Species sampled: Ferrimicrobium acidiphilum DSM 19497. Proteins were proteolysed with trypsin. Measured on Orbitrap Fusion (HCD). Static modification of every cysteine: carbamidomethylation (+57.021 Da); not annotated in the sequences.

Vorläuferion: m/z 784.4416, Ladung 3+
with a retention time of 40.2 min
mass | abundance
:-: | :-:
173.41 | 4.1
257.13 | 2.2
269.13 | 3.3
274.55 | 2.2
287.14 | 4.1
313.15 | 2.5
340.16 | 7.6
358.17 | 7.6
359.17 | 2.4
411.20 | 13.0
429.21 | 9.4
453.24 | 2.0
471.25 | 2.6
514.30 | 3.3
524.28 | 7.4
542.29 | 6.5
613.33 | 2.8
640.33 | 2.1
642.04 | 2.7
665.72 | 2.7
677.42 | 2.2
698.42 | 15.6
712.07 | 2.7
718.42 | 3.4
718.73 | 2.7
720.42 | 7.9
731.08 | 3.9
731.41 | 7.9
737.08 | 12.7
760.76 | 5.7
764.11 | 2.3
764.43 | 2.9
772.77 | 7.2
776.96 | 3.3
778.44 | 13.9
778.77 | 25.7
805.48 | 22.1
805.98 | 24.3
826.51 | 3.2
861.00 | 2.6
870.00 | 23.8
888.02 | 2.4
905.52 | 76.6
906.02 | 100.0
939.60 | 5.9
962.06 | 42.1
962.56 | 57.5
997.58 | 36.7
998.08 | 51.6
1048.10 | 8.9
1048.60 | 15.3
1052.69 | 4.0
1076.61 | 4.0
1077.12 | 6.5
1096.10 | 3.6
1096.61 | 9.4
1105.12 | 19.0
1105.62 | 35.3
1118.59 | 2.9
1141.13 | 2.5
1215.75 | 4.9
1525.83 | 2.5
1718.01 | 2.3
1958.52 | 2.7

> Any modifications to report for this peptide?
No reportable modification.

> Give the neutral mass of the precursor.
2350.303 Da, which is the difference m/z − 1.00728 multiplied by 3.

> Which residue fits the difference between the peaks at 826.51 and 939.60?
Peak-to-peak difference 113.09; matches leucine or isoleucine (L/I), residue mass 113.08.

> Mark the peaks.
906.02 [y16^2 isotope], 905.52 [y16^2], 962.56 [y17^2 isotope], 998.08 [y18^2 isotope], 962.06 [y17^2], 997.58 [y18^2], 1105.62 [y21^2 isotope], 778.77 [p-H2O^3 isotope], 805.98 [y14^2 isotope], 870.00 [y15^2], 805.48 [y14^2], 1105.12 [y21^2], 698.42 [y6], 1048.60 [y19^2 isotope], 778.44 [p-H2O^3], 411.20 [b6-H2O], 737.08 [y21^3], 429.21 [b6], 1096.61 [y21-NH3^2], 1048.10 [y19^2], 720.42 [y12^2], 358.17 [b5], 340.16 [b5-H2O], 524.28 [b7-H2O], 542.29 [b7], 1077.12 [y20^2 isotope], 939.60 [y8], 760.76 [y22^3], 1215.75 [y10], 287.14 [y2-NH3], 1052.69 [y9], 1076.61 [y20^2], 514.30 [a7], 776.96 [y13^2], 826.51 [y7], 613.33 [b8], 861.00 [y15-H2O^2], 471.25 [y4-NH3], 257.13 [b4]

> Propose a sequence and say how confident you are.
1) AAGGTAIAEGISHYILKPLIAER (confidence 0.99)